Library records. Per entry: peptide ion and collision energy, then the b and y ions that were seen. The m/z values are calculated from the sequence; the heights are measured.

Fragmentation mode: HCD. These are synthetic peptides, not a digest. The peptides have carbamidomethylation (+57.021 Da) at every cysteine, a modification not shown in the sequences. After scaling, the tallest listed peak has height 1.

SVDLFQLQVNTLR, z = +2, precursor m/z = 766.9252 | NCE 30
175.12	0.14 y1
187.11	0.22 b2
288.20	0.07 y2
302.13	1.00 b3
389.25	0.06 y3
415.22	0.27 b4
486.29	0.04 y8 2+
503.29	0.30 y4
559.82	0.04 y9 2+
562.29	0.08 b5
602.36	0.38 y5
690.35	0.05 b6
730.42	0.67 y6
803.43	0.05 b7
843.50	0.86 y7
931.49	0.01 b8
971.56	0.93 y8
1118.63	0.75 y9
1231.72	0.09 y10
1346.74	0.18 y11

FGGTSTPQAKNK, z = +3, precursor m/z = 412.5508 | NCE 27
131.08	0.04 y2 2+
147.11	0.08 y1
205.10	0.27 b2
261.16	0.10 y2
262.12	0.05 b3
343.20	0.43 y6 2+
363.17	0.02 b4
389.25	0.07 y3
393.73	0.11 y7 2+
437.24	0.12 y8 2+
460.29	0.17 y4
487.77	0.12 y9 2+
516.28	0.38 y10 2+
544.79	1.00 y11 2+
588.35	0.09 y5
685.40	0.93 y6
786.45	0.13 y7
873.48	0.15 y8

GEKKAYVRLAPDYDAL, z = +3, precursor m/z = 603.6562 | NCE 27
132.10	0.47 y1
187.07	0.05 b2
203.14	0.23 y2
315.17	0.02 b3
318.17	0.01 y3
443.26	0.03 b4
466.77	0.01 b8 2+
514.30	0.03 b5
523.31	0.01 b9 2+
558.83	0.21 b10 2+
607.36	0.02 b11 2+
664.87	0.48 b12 2+
746.40	0.24 b13 2+
803.91	1.00 b14 2+
839.43	0.69 b15 2+
1116.65	0.04 b10

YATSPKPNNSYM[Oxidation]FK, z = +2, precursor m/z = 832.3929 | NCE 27
147.11	0.19 y1
235.11	0.31 b2
294.18	0.50 y2
336.16	0.19 b3
423.19	0.06 b4
441.22	0.25 y3
604.28	0.06 y4
612.29	0.06 b11 2+
621.30	0.62 y10 2+
648.34	0.12 b6
664.82	0.38 y11 2+
685.81	0.19 b12 2+
691.31	0.06 y5
715.34	0.50 y12 2+
750.86	0.25 y13 2+
1016.45	1.00 y8
1060.51	0.12 b10
1144.55	0.06 y9
1223.57	0.25 b11
1241.60	0.62 y10
1328.63	0.12 y11
1370.60	0.25 b12
1429.68	0.12 y12
1517.67	0.06 b13

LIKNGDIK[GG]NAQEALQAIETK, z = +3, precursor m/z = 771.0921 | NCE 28
147.11	0.14 y1
227.18	0.41 b2
248.16	0.42 y2
355.27	0.05 b3
377.20	0.40 y3
469.31	0.16 b4
490.29	0.33 y4
498.80	0.09 b8 2+
555.82	0.13 b9 2+
561.32	0.53 y5
565.81	0.08 y10 2+
591.34	0.24 b10 2+
641.36	0.26 b6
655.36	0.24 b11 2+
658.35	0.07 y12 2+
689.38	0.62 y6
719.89	0.16 b12 2+
754.45	0.37 b7
755.40	0.32 b13 2+
779.42	0.27 y13 2+
802.47	0.72 y7
811.95	0.17 b14 2+
835.96	0.14 y14 2+
873.50	1.00 y8
875.98	0.13 b15 2+
911.49	0.18 b16 2+
921.98	0.14 y16 2+
968.04	0.10 b17 2+
979.00	0.25 y17 2+
996.58	0.21 b8
1002.55	1.00 y9
1032.56	0.08 b18 2+
1043.05	0.71 y18 2+
1099.59	0.08 y19 2+
1110.63	0.11 b9
1130.61	0.53 y10
1181.66	0.10 b10
1201.64	0.31 y11
1315.69	0.28 y12

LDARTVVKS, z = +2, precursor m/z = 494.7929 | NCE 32
106.05	0.05 y1
229.12	0.04 b2
234.14	0.26 y2
328.69	0.03 b6 2+
333.21	0.03 y3
380.74	0.26 y7 2+
438.25	0.02 y8 2+
442.27	0.03 b8 2+
456.26	0.03 b4
557.30	0.07 b5
656.37	0.50 b6
689.43	0.01 y6
755.44	1.00 b7
760.47	0.05 y7
875.49	0.07 y8
883.54	0.02 b8

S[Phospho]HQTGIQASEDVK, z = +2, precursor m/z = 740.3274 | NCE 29
147.11	0.34 y1
246.18	0.64 y2
305.06	0.50 b2
361.21	0.14 y3
433.12	0.22 b3
490.25	0.09 y4
534.17	0.11 b4
577.28	0.24 y5
588.30	0.07 y11 2+
591.19	0.04 b5
648.32	0.31 y6
656.83	0.13 y12 2+
704.28	0.08 b6
776.38	0.33 y7
832.33	0.06 b7
889.46	0.10 y8
903.37	0.09 b8
946.48	0.48 y9
1047.53	1.00 y10
1175.59	0.36 y11
1234.47	0.20 b11
1333.54	0.08 b12

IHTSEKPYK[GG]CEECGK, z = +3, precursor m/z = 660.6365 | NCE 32
147.11	0.06 y1
204.13	0.13 y2
251.15	1.00 b2
352.20	0.13 b3
364.16	0.13 y3
493.21	0.07 y4
642.77	0.18 y9 2+
706.82	0.19 y10 2+
782.28	0.21 y6
814.86	0.27 y12 2+
865.38	0.94 y13 2+
933.91	0.07 y14 2+
1024.42	0.12 y7
1284.53	0.49 y9

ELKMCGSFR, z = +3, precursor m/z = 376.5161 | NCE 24
175.12	0.14 y1
205.11	0.05 y3 2+
243.13	0.02 b2
313.64	0.10 y5 2+
322.19	0.38 y2
409.22	0.43 y3
443.21	0.38 y7 2+
466.24	1.00 y4
499.75	0.07 y8 2+
626.27	0.29 y5
757.31	0.10 y6

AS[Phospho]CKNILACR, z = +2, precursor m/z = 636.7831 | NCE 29
175.12	0.09 y1
335.15	0.13 y2
406.19	0.40 y3
437.75	0.09 y7 2+
517.77	0.13 y8 2+
519.27	0.69 y4
632.35	0.38 y5
746.40	1.00 y6
874.49	0.18 y7

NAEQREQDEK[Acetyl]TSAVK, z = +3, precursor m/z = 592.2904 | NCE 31
147.11	0.12 y1
186.09	0.19 b2
246.18	0.08 y2
315.13	0.07 b3
317.22	0.04 y3
338.21	0.03 y6 2+
404.25	0.08 y4
505.30	0.17 y5
599.29	0.02 b5
666.84	0.15 y11 2+
675.40	0.14 y6
728.33	0.02 b6
730.87	0.52 y12 2+
795.39	1.00 y13 2+
804.45	0.12 y7
830.91	0.29 y14 2+
856.39	0.02 b7
919.47	0.09 y8
971.42	0.02 b8
1047.53	0.02 y9
1100.46	0.03 b9

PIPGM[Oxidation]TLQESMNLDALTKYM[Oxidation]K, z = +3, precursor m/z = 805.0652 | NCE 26
147.11	0.05 y1
211.14	0.27 b2
435.74	0.02 y7 2+
457.21	0.05 y3
493.25	0.03 y8 2+
549.80	0.02 y9 2+
585.31	0.03 y4
606.82	0.03 y10 2+
686.35	0.10 y5
715.85	0.02 y12 2+
780.38	0.05 y13 2+
799.44	0.03 y6
870.48	0.10 y7
951.47	0.05 y16 2+
985.50	0.15 y8
1053.50	0.08 y18 2+
1070.52	0.34 b10
1098.59	0.07 y9
1102.03	1.00 y19 2+
1212.63	0.05 y10
1315.60	0.03 b12
1430.70	0.03 y12